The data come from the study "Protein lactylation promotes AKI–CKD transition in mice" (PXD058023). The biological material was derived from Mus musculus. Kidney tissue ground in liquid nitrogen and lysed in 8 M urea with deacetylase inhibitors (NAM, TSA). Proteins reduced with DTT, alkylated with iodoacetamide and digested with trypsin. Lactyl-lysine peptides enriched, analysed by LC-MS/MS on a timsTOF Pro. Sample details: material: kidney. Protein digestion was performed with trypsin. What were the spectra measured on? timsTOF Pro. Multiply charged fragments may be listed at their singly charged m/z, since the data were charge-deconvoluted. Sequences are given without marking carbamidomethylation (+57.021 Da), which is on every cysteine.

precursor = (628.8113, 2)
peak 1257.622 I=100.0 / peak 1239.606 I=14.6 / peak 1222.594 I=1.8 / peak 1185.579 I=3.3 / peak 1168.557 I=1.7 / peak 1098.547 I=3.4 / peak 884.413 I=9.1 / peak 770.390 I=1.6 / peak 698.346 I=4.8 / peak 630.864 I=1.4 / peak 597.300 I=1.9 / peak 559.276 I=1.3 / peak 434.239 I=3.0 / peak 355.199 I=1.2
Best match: ASK(+86.04)DATYTSAR
P(correct): 90%
Modified residues: hydroxyisobutyrylation on K3; Chemical formula: C52H85N15O21; Bonds covered: 6 of 10; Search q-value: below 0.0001; Source protein: DNA replication licensing factor MCM7 (Mcm7, Q61881); Location: 594-604; Stretches of unproven order: D4-A5, T8-R11
Explained peaks: y4 at 434.239, y5 at 597.300, y6 at 698.346, y8 at 884.413, y9 at 1098.547, y10 at 1185.579, b5 at 559.276, y10-NH3 at 1168.557, b3-H2O at 355.199